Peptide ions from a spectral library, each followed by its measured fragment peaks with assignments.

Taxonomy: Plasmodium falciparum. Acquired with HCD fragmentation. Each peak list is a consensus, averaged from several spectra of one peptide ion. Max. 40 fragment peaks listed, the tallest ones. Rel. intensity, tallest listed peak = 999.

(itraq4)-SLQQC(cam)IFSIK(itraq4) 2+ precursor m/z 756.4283
m_z = 110.071 | rel = 62
m_z = 129.065 | rel = 49
m_z = 136.075 | rel = 61
m_z = 145.109 | rel = 292 | annotation = cleaved tag
m_z = 204.145 | rel = 74 | annotation = a1
m_z = 232.140 | rel = 110 | annotation = b1
m_z = 240.098 | rel = 59
m_z = 246.193 | rel = 72
m_z = 291.215 | rel = 999 | annotation = y1
m_z = 329.230 | rel = 47
m_z = 345.225 | rel = 72 | annotation = b2
m_z = 362.251 | rel = 109
m_z = 392.263 | rel = 50
m_z = 398.253 | rel = 52
m_z = 404.299 | rel = 534 | annotation = y2
m_z = 430.280 | rel = 51
m_z = 445.290 | rel = 123 | annotation = a3
m_z = 473.283 | rel = 494 | annotation = b3
m_z = 490.308 | rel = 109
m_z = 491.331 | rel = 627 | annotation = y3
m_z = 513.316 | rel = 89
m_z = 528.973 | rel = 58
m_z = 529.311 | rel = 54
m_z = 563.274 | rel = 73
m_z = 573.350 | rel = 65 | annotation = a4
m_z = 577.276 | rel = 68
m_z = 601.343 | rel = 340 | annotation = b4
m_z = 627.401 | rel = 52
m_z = 638.399 | rel = 576 | annotation = y4
m_z = 670.364 | rel = 167
m_z = 731.348 | rel = 61
m_z = 733.383 | rel = 58 | annotation = a5
m_z = 747.412 | rel = 53
m_z = 747.916 | rel = 59 | annotation = parent-NH3 2+
m_z = 748.419 | rel = 63 | annotation = parent-NH3 2+ 13C
m_z = 751.487 | rel = 114 | annotation = y5
m_z = 761.375 | rel = 132 | annotation = b5
m_z = 783.451 | rel = 73
m_z = 874.454 | rel = 144 | annotation = b6
m_z = 911.514 | rel = 144 | annotation = y6
Est. probability: 99%